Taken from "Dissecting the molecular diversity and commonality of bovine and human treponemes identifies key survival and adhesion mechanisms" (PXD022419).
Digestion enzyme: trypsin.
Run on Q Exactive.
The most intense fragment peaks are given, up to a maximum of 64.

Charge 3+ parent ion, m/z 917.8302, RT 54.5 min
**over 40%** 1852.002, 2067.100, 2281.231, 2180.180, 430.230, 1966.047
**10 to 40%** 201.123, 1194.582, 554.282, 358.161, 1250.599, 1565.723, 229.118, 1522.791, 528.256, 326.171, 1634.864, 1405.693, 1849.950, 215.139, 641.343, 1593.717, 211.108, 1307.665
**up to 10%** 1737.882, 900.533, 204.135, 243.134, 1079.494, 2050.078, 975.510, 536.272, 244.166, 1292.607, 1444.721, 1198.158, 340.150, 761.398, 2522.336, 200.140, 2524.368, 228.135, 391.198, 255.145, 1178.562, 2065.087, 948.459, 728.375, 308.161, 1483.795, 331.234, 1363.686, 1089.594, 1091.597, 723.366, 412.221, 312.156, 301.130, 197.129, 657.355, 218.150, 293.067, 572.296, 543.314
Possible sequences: {"EVELTITNPTGLHTRPGTEFVQLAK": 0.90}
Modifications: none
Chemical formula: C122H199N33O39
Calculated monoisotopic mass: 2750.4603 Da
Bond coverage: 11 of 24
Protein: Phosphocarrier protein HPr (ptsH, A0A0B7GVE2)
Residues: 3-27
Neutral mass: 2750.469 Da
Peaks accounted for: 1852.002 [y17]; 2067.100 [y19]; 2281.231 [y21]; 2180.180 [y20]; 1966.047 [y18]; 201.123 [a2]; 554.282 [b5-18]; 358.161 [b3]; 229.118 [b2]; 215.139 [int LT]; 211.108 [b2-18]; 243.134 [int EL]; 2050.078 [y19-17]; 975.510 [y9-17]; 340.150 [b3-18]; 200.140 [y2-18]; 1483.795 [y13]; 331.234 [y3]; 1089.594 [y10]; 197.129 [int LT-18]; 218.150 [y2]; 572.296 [b5]
Probably mixed in: NLYHLSYGMVNLPEGK (2+, m/z 917.96): 204.135 [y2]; 228.135 [b2]; 391.198 [b3]; 430.230 [y4]; 528.256 [b4]; 543.314 [y5]; 641.343 [b5]; 657.355 [y6]; 728.375 [b6]; 948.459 [b8]; 1079.494 [b9]; 1178.562 [b10]; 1194.582 [y11]; 1292.607 [b11]; 1307.665 [y12]; 1405.693 [b12]; 1444.721 [y13]